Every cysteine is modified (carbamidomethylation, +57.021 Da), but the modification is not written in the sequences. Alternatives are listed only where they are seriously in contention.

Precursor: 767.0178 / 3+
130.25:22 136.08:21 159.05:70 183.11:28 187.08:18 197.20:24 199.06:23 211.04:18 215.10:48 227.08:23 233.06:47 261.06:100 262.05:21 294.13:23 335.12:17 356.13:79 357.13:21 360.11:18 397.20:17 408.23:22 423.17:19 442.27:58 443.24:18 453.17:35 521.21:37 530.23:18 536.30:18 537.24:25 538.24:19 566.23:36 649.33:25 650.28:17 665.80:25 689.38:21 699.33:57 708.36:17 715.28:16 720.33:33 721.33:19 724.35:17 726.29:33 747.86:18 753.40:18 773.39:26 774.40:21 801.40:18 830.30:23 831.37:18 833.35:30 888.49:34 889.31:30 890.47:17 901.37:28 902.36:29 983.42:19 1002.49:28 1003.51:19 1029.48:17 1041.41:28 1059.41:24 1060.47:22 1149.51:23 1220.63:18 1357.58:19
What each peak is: 294.13 = y2; 408.23 = y3; 536.30 = y4; 699.33 = y5; 830.30 = y6; 901.37 = y7; 1002.49 = y8; 1059.41 = y9; 530.23 = y9(2+); 261.06 = b2; 360.11 = b3; 715.28 = b6; 649.33 = b11(2+); 1041.41 = y9-H2O; 521.21 = y9-H2O(2+); 1357.58 = y11-NH3; 726.29 = b13-H2O(2+); 233.06 = a2; 136.08 = immonium Y; 159.05 = immonium W
Candidate: MEVPEEPIWEGTAMYQNFK
Match confidence: high
Runners-up: none
Modified residues: none; Chemical formula: C104H151N23O32S2; Bond coverage: 11 of 18; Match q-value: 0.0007; Residues whose order the peaks leave open: M1-E2, P4-E6, P7-E10, F18-K19

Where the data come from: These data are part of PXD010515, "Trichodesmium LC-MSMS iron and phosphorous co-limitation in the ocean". Biological source: Trichodesmium erythraeum IMS101. Recorded for this sample: strain: IMS101. Digestion protease: trypsin. Instrument for these spectra: Orbitrap Fusion. Fragments were measured at unit resolution, so match them within 0.5 m/z.